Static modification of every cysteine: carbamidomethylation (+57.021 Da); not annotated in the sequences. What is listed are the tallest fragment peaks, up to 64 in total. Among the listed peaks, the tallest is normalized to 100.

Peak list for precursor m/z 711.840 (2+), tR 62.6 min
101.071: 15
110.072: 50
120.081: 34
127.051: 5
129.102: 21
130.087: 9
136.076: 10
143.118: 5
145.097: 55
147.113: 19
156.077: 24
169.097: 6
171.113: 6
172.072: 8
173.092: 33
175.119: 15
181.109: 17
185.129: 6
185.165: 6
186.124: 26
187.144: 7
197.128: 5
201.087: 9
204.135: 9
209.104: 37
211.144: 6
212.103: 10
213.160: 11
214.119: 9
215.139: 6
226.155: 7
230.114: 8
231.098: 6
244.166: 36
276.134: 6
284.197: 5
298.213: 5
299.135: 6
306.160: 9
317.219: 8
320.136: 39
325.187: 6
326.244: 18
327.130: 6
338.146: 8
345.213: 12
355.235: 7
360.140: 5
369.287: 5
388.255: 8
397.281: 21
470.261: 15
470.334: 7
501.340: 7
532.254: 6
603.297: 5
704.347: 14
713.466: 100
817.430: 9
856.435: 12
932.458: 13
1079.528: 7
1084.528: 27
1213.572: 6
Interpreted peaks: {"y1 +K": 147.113, "y2 +P": 244.166, "y3 +T": 345.213, "y5 +EE": 603.297, "y6 +T": 704.347, "y7 +L": 817.430, "y8 +D": 932.458, "y9 +F": 1079.528, "b2 +TA": 173.092, "b3 +G": 230.114, "y1-H2O": 129.102, "y1-NH3": 130.087, "y2-H2O": 226.155, "b3-H2O": 212.103, "b4-NH3": 327.130, "a2": 145.097, "TEE internal": 360.140, "immonium F": 120.081}
Potential peptides:
1. TAGNFDLTEETPK	99%
Cleavages seen: 10 of 12
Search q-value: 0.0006
Measured neutral mass: 1421.665 Da
Stretches of unproven order: T1-A2

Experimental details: The sample was obtained from Staphylococcus aureus. Conditions of this sample: strain: SA191REV (sequence type 239); material: cells; medium: LB. Digestion protease: trypsin. Instrument: Q Exactive HF.